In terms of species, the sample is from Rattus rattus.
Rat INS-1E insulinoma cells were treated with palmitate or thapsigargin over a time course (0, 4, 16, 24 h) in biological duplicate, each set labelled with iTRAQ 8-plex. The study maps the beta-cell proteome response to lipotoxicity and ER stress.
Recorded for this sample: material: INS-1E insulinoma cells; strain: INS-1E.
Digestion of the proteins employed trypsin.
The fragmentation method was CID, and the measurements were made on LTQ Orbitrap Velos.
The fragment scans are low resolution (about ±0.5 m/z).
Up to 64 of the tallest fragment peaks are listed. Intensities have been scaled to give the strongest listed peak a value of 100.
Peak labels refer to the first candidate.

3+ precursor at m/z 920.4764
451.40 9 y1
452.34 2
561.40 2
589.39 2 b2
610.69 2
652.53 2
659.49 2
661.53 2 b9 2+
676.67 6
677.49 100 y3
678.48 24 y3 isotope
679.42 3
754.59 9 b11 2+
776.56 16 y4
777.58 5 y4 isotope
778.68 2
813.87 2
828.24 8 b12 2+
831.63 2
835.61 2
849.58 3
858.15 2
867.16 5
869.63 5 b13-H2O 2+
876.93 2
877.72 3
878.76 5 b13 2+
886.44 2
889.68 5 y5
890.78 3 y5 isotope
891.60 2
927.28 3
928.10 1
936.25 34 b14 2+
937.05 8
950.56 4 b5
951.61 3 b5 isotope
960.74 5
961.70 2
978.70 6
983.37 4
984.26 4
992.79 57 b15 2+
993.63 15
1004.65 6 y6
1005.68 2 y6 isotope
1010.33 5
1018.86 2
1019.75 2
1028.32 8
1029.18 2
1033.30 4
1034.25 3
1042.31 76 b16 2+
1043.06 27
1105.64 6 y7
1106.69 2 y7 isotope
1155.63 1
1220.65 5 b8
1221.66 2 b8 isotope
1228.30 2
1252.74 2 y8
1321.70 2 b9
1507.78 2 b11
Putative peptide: [iTRAQ8plex]-FHM[Oxidation]VDGNVTGEFTDLVPEK[iTRAQ8plex]
Assignment confidence: firm, 99%
PTMs: an iTRAQ 8-plex tag on the N-terminus, oxidation on M3 and an iTRAQ 8-plex tag on K19
Matched intensity: 73%